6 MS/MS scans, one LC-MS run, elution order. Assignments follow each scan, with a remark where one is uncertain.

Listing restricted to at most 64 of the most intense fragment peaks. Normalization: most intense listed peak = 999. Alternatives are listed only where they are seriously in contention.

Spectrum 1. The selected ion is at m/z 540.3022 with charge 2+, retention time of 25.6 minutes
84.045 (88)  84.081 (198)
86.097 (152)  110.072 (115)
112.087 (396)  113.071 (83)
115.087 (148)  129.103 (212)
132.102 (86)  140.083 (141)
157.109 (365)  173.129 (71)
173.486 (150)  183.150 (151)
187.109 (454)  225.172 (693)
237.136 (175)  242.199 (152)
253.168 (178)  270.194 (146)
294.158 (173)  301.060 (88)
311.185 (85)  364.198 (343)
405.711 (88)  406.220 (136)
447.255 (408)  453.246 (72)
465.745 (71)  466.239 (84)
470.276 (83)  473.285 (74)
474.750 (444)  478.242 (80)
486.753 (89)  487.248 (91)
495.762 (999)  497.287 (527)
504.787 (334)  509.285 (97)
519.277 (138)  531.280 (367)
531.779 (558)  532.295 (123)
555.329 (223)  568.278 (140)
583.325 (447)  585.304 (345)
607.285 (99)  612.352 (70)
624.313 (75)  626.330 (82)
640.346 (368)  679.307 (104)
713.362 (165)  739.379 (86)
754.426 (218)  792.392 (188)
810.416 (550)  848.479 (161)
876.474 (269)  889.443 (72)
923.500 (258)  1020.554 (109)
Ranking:
#1 RLPSEGPRPA (0.99)
Calculated monoisotopic mass: 1078.5883 Da
Error: +1.4 ppm
Share of listed intensity explained: 38%
Organism: Homo sapiens
Order not shown by the fragments: P7-R8, P9-A10
Ions assigned:
84.045 (88) [imm. E-H2O]  84.081 (198) [?]
86.097 (152) [imm. L/I]  110.072 (115) [?]
112.087 (396) [imm. R-NH3]  113.071 (83) [?]
115.087 (148) [?]  129.103 (212) [?]
132.102 (86) [?]  140.083 (141) [?]
157.109 (365) [?]  173.129 (71) [?]
173.486 (150) [?]  183.150 (151) [?]
187.109 (454) [y2]  225.172 (693) [?]
237.136 (175) [?]  242.199 (152) [a2]
253.168 (178) [b2-NH3]  270.194 (146) [b2]
294.158 (173) [?]  301.060 (88) [?]
311.185 (85) [GPR internal]  364.198 (343) [?]
405.711 (88) [y8++]  406.220 (136) [?]
447.255 (408) [b8++]  453.246 (72) [y9-H2O++]
465.745 (71) [?]  466.239 (84) [?]
470.276 (83) [?]  473.285 (74) [?]
474.750 (444) [?]  478.242 (80) [?]
486.753 (89) [?]  487.248 (91) [?]
495.762 (999) [?]  497.287 (527) [y5]
504.787 (334) [?]  509.285 (97) [?]
519.277 (138) [?]  531.280 (367) [?]
531.779 (558) [?]  532.295 (123) [?]
555.329 (223) [a5]  568.278 (140) [?]
583.325 (447) [b5]  585.304 (345) [?]
607.285 (99) [?]  612.352 (70) [a6]
624.313 (75) [PSEGPR internal]  626.330 (82) [y6]
640.346 (368) [b6]  679.307 (104) [?]
713.362 (165) [y7]  739.379 (86) [?]
754.426 (218) [?]  792.392 (188) [?]
810.416 (550) [y8]  848.479 (161) [?]
876.474 (269) [b8-NH3]  889.443 (72) [?]
923.500 (258) [y9]  1020.554 (109) [?]

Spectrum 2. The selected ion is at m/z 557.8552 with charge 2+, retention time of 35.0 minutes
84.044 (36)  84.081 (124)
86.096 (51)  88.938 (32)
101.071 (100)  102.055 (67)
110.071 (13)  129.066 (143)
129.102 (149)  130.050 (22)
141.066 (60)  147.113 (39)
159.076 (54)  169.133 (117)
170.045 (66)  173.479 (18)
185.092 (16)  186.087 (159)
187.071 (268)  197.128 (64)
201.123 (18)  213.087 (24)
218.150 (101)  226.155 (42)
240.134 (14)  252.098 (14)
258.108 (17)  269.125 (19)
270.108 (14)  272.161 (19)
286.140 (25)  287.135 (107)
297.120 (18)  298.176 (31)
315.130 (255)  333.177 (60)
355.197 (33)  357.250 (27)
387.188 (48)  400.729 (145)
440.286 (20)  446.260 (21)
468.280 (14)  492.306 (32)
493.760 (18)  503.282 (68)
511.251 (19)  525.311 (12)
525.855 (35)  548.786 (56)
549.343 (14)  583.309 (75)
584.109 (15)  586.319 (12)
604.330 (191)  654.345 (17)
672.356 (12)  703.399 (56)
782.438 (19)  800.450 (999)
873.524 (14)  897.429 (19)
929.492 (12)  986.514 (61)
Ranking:
#1 KLQKM(ox)LPKL (0.55)
Ions assigned:
84.044 (36) [imm. Q-NH3]  84.081 (124) [imm. K-NH3]
86.096 (51) [imm. L/I]  88.938 (32) [?]
101.071 (100) [imm. Q]  102.055 (67) [?]
110.071 (13) [?]  129.066 (143) [?]
129.102 (149) [?]  130.050 (22) [?]
141.066 (60) [?]  147.113 (39) [?]
159.076 (54) [?]  169.133 (117) [?]
170.045 (66) [?]  173.479 (18) [?]
185.092 (16) [?]  186.087 (159) [?]
187.071 (268) [?]  197.128 (64) [?]
201.123 (18) [?]  213.087 (24) [?]
218.150 (101) [?]  226.155 (42) [?]
240.134 (14) [?]  252.098 (14) [?]
258.108 (17) [?]  269.125 (19) [?]
270.108 (14) [?]  272.161 (19) [?]
286.140 (25) [?]  287.135 (107) [?]
297.120 (18) [?]  298.176 (31) [?]
315.130 (255) [?]  333.177 (60) [?]
355.197 (33) [?]  357.250 (27) [y3]
387.188 (48) [?]  400.729 (145) [?]
440.286 (20) [?]  446.260 (21) [?]
468.280 (14) [?]  492.306 (32) [b8++]
493.760 (18) [?]  503.282 (68) [?]
511.251 (19) [?]  525.311 (12) [?]
525.855 (35) [precursor-CH4SO++]  548.786 (56) [?]
549.343 (14) [precursor-NH3++]  583.309 (75) [?]
584.109 (15) [?]  586.319 (12) [?]
604.330 (191) [?]  654.345 (17) [?]
672.356 (12) [?]  703.399 (56) [?]
782.438 (19) [?]  800.450 (999) [?]
873.524 (14) [y7]  897.429 (19) [?]
929.492 (12) [?]  986.514 (61) [?]

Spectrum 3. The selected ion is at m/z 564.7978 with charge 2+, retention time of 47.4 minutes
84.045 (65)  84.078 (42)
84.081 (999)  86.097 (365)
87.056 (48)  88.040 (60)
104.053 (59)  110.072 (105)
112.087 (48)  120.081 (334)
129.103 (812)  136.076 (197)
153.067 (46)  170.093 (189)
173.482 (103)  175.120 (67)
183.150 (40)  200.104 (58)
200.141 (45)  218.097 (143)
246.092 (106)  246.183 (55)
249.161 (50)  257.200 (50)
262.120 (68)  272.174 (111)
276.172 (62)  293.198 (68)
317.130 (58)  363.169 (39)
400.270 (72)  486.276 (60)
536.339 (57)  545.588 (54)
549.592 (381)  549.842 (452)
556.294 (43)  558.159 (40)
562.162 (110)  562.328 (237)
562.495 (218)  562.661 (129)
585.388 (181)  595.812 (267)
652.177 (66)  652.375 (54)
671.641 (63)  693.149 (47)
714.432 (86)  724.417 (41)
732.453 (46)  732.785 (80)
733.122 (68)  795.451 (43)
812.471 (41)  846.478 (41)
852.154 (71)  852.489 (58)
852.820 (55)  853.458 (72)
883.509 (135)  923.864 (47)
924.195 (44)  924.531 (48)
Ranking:
#1 NMAQYFKKV (0.80)
Ions assigned:
84.045 (65) [imm. Q-NH3]  84.078 (42) [?]
84.081 (999) [imm. K-NH3]  86.097 (365) [?]
87.056 (48) [a1]  88.040 (60) [?]
104.053 (59) [imm. M]  110.072 (105) [?]
112.087 (48) [?]  120.081 (334) [imm. F]
129.103 (812) [?]  136.076 (197) [imm. Y]
153.067 (46) [?]  170.093 (189) [?]
173.482 (103) [?]  175.120 (67) [?]
183.150 (40) [?]  200.104 (58) [?]
200.141 (45) [?]  218.097 (143) [a2]
246.092 (106) [b2]  246.183 (55) [y2]
249.161 (50) [?]  257.200 (50) [?]
262.120 (68) [?]  272.174 (111) [?]
276.172 (62) [?]  293.198 (68) [?]
317.130 (58) [b3]  363.169 (39) [?]
400.270 (72) [?]  486.276 (60) [?]
536.339 (57) [?]  545.588 (54) [?]
549.592 (381) [?]  549.842 (452) [?]
556.294 (43) [?]  558.159 (40) [?]
562.162 (110) [?]  562.328 (237) [?]
562.495 (218) [?]  562.661 (129) [?]
585.388 (181) [?]  595.812 (267) [?]
652.177 (66) [?]  652.375 (54) [?]
671.641 (63) [?]  693.149 (47) [?]
714.432 (86) [?]  724.417 (41) [?]
732.453 (46) [?]  732.785 (80) [?]
733.122 (68) [?]  795.451 (43) [y6-NH3]
812.471 (41) [y6]  846.478 (41) [?]
852.154 (71) [?]  852.489 (58) [?]
852.820 (55) [?]  853.458 (72) [?]
883.509 (135) [y7]  923.864 (47) [?]
924.195 (44) [?]  924.531 (48) [?]

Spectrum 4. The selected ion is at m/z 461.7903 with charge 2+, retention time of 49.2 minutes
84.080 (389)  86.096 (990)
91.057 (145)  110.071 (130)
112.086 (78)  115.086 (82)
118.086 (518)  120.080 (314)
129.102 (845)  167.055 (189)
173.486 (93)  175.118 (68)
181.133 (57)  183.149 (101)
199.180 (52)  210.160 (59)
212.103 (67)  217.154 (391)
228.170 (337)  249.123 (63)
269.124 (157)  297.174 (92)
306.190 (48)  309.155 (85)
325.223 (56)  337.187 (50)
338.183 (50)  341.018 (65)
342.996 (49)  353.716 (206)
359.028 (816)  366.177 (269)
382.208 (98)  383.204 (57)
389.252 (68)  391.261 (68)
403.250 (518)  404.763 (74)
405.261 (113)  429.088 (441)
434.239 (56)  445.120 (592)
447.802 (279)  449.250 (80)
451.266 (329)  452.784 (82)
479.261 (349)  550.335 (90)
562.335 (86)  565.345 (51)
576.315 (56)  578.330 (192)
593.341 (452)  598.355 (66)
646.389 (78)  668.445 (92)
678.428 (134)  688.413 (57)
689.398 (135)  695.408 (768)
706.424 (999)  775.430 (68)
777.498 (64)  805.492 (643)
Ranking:
#1 KVPPNGLVV (0.99)
Calculated monoisotopic mass: 921.5648 Da
Error: +1.4 ppm
Share of listed intensity explained: 59%
Organism: Homo sapiens
Order not shown by the fragments: K1-V2, P4-G6
Ions assigned:
84.080 (389) [imm. K-NH3]  86.096 (990) [imm. L/I]
91.057 (145) [?]  110.071 (130) [?]
112.086 (78) [?]  115.086 (82) [?]
118.086 (518) [y1]  120.080 (314) [?]
129.102 (845) [?]  167.055 (189) [?]
173.486 (93) [?]  175.118 (68) [?]
181.133 (57) [?]  183.149 (101) [?]
199.180 (52) [?]  210.160 (59) [b2-H2O]
212.103 (67) [PN internal]  217.154 (391) [y2]
228.170 (337) [b2]  249.123 (63) [?]
269.124 (157) [PNG internal]  297.174 (92) [b6++]
306.190 (48) [?]  309.155 (85) [PPN internal]
325.223 (56) [b3]  337.187 (50) [?]
338.183 (50) [?]  341.018 (65) [?]
342.996 (49) [?]  353.716 (206) [b7++]
359.028 (816) [?]  366.177 (269) [PPNG internal]
382.208 (98) [PNGL internal]  383.204 (57) [?]
389.252 (68) [?]  391.261 (68) [?]
403.250 (518) [b8++]  404.763 (74) [?]
405.261 (113) [?]  429.088 (441) [?]
434.239 (56) [?]  445.120 (592) [?]
447.802 (279) [?]  449.250 (80) [?]
451.266 (329) [?]  452.784 (82) [precursor-H2O++]
479.261 (349) [PPNGL internal]  550.335 (90) [?]
562.335 (86) [?]  565.345 (51) [a6]
576.315 (56) [b6-NH3]  578.330 (192) [PPNGLV internal]
593.341 (452) [b6]  598.355 (66) [y6]
646.389 (78) [?]  668.445 (92) [?]
678.428 (134) [a7]  688.413 (57) [b7-H2O]
689.398 (135) [b7-NH3]  695.408 (768) [y7]
706.424 (999) [b7]  775.430 (68) [?]
777.498 (64) [a8]  805.492 (643) [b8]

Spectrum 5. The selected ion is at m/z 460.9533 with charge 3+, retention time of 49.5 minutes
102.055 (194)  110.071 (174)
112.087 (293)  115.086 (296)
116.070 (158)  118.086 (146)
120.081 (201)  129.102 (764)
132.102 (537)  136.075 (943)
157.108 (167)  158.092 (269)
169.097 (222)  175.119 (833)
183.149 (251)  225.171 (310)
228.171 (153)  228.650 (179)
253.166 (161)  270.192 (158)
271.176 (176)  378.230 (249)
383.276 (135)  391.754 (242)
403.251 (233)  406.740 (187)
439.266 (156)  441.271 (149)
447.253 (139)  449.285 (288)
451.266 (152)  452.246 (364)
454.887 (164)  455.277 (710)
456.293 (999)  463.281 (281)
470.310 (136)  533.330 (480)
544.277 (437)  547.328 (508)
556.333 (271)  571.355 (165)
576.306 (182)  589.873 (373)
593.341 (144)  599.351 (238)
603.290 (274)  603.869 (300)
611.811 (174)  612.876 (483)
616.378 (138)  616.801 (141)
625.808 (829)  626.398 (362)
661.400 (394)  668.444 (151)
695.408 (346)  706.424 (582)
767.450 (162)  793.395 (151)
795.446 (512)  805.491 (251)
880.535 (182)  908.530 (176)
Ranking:
#1 RLISERGLPALR (0.99)
Calculated monoisotopic mass: 1379.8361 Da
Error: +1.4 ppm
Share of listed intensity explained: 44%
Organism: Homo sapiens
Order not shown by the fragments: P9-A10
Ions assigned:
102.055 (194) [imm. E]  110.071 (174) [?]
112.087 (293) [imm. R-NH3]  115.086 (296) [?]
116.070 (158) [?]  118.086 (146) [?]
120.081 (201) [?]  129.102 (764) [?]
132.102 (537) [?]  136.075 (943) [?]
157.108 (167) [y1-H2O]  158.092 (269) [y1-NH3]
169.097 (222) [?]  175.119 (833) [y1]
183.149 (251) [?]  225.171 (310) [?]
228.171 (153) [?]  228.650 (179) [y4++]
253.166 (161) [b2-NH3]  270.192 (158) [b2]
271.176 (176) [y2-NH3]  378.230 (249) [b6++]
383.276 (135) [b3]  391.754 (242) [y7++]
403.251 (233) [?]  406.740 (187) [b7++]
439.266 (156) [y4-NH3]  441.271 (149) [?]
447.253 (139) [?]  449.285 (288) [?]
451.266 (152) [?]  452.246 (364) [?]
454.887 (164) [?]  455.277 (710) [precursor-NH3+++]
456.293 (999) [y4]  463.281 (281) [b8++]
470.310 (136) [b4]  533.330 (480) [?]
544.277 (437) [?]  547.328 (508) [b10++]
556.333 (271) [y10++]  571.355 (165) [a5]
576.306 (182) [?]  589.873 (373) [?]
593.341 (144) [?]  599.351 (238) [b5]
603.290 (274) [?]  603.869 (300) [b11++]
611.811 (174) [?]  612.876 (483) [y11++]
616.378 (138) [?]  616.801 (141) [?]
625.808 (829) [?]  626.398 (362) [y6]
661.400 (394) [?]  668.444 (151) [?]
695.408 (346) [?]  706.424 (582) [?]
767.450 (162) [?]  793.395 (151) [?]
795.446 (512) [b7-NH3]  805.491 (251) [?]
880.535 (182) [?]  908.530 (176) [b8-NH3]
Further peaks fit a co-eluting peptide: KVPPNGLVV/2 at m/z 461.79, with 118.086 = y1 | 228.171 = b2 | 593.341 = b6 | 695.408 = y7 | 706.424 = b7 | 805.491 = b8

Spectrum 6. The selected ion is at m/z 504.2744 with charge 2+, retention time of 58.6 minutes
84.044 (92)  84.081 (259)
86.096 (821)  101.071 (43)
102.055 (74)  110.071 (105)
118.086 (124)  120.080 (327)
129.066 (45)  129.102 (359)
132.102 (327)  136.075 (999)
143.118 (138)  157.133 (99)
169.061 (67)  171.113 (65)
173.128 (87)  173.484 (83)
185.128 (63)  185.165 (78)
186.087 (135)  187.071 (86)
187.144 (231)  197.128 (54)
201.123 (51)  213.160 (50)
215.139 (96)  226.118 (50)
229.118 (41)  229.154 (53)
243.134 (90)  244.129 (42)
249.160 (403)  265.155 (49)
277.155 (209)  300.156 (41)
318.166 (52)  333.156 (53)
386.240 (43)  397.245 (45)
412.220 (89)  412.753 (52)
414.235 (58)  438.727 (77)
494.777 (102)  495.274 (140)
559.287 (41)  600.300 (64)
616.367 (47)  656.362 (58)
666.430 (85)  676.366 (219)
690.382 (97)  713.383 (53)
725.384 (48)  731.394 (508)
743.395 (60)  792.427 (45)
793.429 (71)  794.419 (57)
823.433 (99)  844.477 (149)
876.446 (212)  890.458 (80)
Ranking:
#1 YLDKGIGEL (0.99)
Calculated monoisotopic mass: 1006.5335 Da
Error: +0.7 ppm
Share of listed intensity explained: 61%
Organism: Homo sapiens
Order not shown by the fragments: K4-I6, G7-E8
Ions assigned:
84.044 (92) [imm. E-H2O]  84.081 (259) [imm. K-NH3]
86.096 (821) [imm. L/I]  101.071 (43) [?]
102.055 (74) [imm. E]  110.071 (105) [?]
118.086 (124) [?]  120.080 (327) [?]
129.066 (45) [?]  129.102 (359) [?]
132.102 (327) [y1]  136.075 (999) [imm. Y]
143.118 (138) [GI-CO internal]  157.133 (99) [?]
169.061 (67) [GE-H2O internal]  171.113 (65) [GI internal]
173.128 (87) [?]  173.484 (83) [?]
185.128 (63) [?]  185.165 (78) [?]
186.087 (135) [?]  187.071 (86) [GE internal]
187.144 (231) [?]  197.128 (54) [?]
201.123 (51) [LD-CO internal]  213.160 (50) [?]
215.139 (96) [?]  226.118 (50) [?]
229.118 (41) [LD internal]  229.154 (53) [?]
243.134 (90) [y2-H2O]  244.129 (42) [DK internal]
249.160 (403) [a2]  265.155 (49) [?]
277.155 (209) [b2]  300.156 (41) [y3-H2O]
318.166 (52) [y3]  333.156 (53) [?]
386.240 (43) [?]  397.245 (45) [?]
412.220 (89) [?]  412.753 (52) [?]
414.235 (58) [LDKG internal]  438.727 (77) [b8++]
494.777 (102) [?]  495.274 (140) [precursor-H2O++]
559.287 (41) [b5-H2O]  600.300 (64) [?]
616.367 (47) [y6]  656.362 (58) [?]
666.430 (85) [?]  676.366 (219) [?]
690.382 (97) [b6]  713.383 (53) [y7-H2O]
725.384 (48) [?]  731.394 (508) [y7]
743.395 (60) [?]  792.427 (45) [?]
793.429 (71) [?]  794.419 (57) [?]
823.433 (99) [?]  844.477 (149) [y8]
876.446 (212) [b8]  890.458 (80) [?]

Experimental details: Material from Homo sapiens was analysed. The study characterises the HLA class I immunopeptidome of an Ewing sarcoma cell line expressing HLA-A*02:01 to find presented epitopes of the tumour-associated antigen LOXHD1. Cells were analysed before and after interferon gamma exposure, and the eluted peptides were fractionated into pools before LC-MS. Sample conditions: run type: fraction series; strain: SK-N-MC expressing HLA-A*02:01; material: cells; health: Ewing sarcoma; treatment: interferon gamma; dose: 100 IU/mL; time: 24 h; extract: HLA class I peptides (bb7.2 immunoprecipitation); fraction: 10. Enzyme: none (no digestion step). For these measurements the instrument was Orbitrap Fusion and fragmentation was done by HCD.